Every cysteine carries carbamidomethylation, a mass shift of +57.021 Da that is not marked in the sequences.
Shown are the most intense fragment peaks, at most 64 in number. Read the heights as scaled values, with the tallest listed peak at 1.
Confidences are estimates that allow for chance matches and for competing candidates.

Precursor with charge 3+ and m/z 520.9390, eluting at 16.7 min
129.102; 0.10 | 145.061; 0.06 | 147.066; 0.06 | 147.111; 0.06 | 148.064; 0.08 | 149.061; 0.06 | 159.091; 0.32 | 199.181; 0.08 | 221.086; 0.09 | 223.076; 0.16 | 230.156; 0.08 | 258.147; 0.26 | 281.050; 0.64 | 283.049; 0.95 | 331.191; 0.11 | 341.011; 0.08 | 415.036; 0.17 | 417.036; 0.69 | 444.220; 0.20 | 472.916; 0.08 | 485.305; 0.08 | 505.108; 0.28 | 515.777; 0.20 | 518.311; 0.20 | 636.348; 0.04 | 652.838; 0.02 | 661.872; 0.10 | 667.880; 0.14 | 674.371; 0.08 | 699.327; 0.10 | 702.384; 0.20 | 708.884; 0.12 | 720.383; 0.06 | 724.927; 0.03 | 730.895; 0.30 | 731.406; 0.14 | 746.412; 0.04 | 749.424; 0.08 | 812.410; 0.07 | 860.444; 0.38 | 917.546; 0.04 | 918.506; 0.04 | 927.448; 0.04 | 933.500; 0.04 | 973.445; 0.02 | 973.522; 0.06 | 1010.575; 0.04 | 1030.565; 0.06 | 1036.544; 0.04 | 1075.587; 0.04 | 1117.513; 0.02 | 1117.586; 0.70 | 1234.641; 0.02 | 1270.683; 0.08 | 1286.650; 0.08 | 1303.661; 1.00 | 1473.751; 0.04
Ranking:
1. SGIWSGIDASQKPSK | almost certain, 99%
PTMs: none; Elemental formula: C68H109N19O23; Explained intensity: 43%; Bond coverage: 10 of 14; Observed mass: 1559.795 Da; Residues whose order the peaks leave open: D8-A9, S10-K12, P13-S14
Peak annotations:
  129.102 y1-18
  145.061 b2
  147.111 y1
  159.091 W immonium
  258.147 b3
  331.191 y3
  444.220 b4
  472.916 y13^3+
  515.777 y10^2+
  674.371 y6
  699.327 b14-17^2+
  708.884 y13^2+
  860.444 y8
  973.522 y9
  1030.565 y10
  1117.586 y11
  1286.650 y12-17
  1303.661 y12
  1473.751 y14

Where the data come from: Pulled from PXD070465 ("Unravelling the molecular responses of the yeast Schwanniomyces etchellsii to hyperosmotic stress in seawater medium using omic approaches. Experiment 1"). Conditions of this sample: organism: Schwanniomyces etchellsii; strain: CECT 11406; material: yeast cells. Proteins were cut into peptides with trypsin. The experiment used TripleTOF 6600+ as its mass spectrometer.